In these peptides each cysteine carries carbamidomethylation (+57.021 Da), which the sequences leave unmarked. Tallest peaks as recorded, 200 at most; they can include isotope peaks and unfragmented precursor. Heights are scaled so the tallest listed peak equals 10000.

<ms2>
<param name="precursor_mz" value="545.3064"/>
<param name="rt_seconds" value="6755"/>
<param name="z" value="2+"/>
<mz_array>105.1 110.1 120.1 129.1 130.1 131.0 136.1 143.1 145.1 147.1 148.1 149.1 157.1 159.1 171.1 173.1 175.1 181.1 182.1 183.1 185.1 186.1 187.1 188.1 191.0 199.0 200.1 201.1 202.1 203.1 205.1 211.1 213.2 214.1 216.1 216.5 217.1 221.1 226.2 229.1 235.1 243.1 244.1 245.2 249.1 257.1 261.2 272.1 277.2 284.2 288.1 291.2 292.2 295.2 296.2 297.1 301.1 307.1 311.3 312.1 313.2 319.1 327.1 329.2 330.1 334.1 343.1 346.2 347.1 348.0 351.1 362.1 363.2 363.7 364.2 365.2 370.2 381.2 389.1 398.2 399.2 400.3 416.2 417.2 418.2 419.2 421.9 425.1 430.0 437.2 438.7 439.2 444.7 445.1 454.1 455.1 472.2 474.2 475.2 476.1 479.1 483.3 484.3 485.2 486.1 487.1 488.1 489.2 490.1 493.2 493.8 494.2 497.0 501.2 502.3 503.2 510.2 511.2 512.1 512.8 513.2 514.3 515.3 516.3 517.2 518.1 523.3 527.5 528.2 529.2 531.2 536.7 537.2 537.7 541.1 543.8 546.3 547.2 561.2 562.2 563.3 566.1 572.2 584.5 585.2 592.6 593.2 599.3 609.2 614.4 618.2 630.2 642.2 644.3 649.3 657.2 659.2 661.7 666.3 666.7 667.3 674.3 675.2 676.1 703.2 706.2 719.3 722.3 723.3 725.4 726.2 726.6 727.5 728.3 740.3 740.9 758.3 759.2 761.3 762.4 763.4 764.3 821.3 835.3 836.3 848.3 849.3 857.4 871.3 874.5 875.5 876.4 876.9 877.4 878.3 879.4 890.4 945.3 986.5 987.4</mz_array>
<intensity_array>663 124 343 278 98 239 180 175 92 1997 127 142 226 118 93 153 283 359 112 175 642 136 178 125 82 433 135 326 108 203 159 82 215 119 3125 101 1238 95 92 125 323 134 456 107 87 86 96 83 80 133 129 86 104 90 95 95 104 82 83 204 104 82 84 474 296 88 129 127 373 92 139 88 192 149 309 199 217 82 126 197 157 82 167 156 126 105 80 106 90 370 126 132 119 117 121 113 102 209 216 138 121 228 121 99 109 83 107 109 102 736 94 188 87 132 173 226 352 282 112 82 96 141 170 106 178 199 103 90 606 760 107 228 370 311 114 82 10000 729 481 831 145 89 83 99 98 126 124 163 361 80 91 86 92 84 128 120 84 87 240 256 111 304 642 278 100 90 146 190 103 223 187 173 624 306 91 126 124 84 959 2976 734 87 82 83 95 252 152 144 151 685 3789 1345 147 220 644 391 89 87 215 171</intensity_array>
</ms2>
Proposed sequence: SQLSLSWLR (high)
Modifications: none
Formula: C49H80N14O14
Monoisotopic mass: 1088.5978 Da
Intensity explained: 13%
Bond coverage: 5 of 8
From protein: Nuclear exosome regulator NRDE2 (Nrde2, Q80XC6)
Taxon: Mus musculus
Observed mass: 1088.598 Da
Residues whose order the peaks leave open: S1-Q2, S6-L8
Assignments:
159.1 imm(W)
175.1 y1
199.0 b2-NH3
216.1 b2
312.1 b3-NH3
329.2 b3
398.2 b4-H2O
416.2 b4
529.2 b5
561.2 y4
674.3 y5
761.3 y6
874.5 y7

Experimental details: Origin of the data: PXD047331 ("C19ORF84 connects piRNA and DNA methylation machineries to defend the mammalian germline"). Species of origin: Mus musculus. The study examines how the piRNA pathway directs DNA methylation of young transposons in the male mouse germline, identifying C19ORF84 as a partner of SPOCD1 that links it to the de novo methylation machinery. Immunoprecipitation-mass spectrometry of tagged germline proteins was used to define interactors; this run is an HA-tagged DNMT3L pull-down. The digestion used trypsin. Acquisition: HCD on Orbitrap Fusion Lumos. MS2 resolution: low (0.5 m/z tolerance).